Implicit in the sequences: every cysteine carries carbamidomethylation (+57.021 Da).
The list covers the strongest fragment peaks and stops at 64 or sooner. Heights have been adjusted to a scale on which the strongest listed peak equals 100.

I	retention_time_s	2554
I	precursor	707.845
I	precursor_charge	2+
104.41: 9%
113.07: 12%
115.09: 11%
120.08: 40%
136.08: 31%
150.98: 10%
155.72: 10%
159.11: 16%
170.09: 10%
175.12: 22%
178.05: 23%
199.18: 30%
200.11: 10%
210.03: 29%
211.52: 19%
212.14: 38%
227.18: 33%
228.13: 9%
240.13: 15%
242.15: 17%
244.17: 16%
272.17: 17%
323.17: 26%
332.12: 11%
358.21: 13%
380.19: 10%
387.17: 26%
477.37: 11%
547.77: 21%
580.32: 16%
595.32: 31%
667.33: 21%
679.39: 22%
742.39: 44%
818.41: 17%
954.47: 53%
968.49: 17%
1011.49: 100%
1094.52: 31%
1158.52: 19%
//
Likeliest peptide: RVM(+15.99)GPDFGYVTR as its M+1 isotope
How sure: 0.90
Also possible: n/a
Molecular formula: C62H96N18O18S | Monoisotopic mass: 1412.6871 Da | Matched intensity: 42% | Bonds covered: 6 of 11
Matched peaks: y9 (1011.49), y8 (954.47), y6 (742.39), imm F (120.08), y5 (595.32), y10-CH4SO (1094.52), imm Y (136.08), y1 (175.12), y10 (1158.52), y3-NH3 (358.21)

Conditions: The protein sample was treated with trypsin for digestion. Tandem mass spectra were obtained on Q Exactive by means of HCD fragmentation.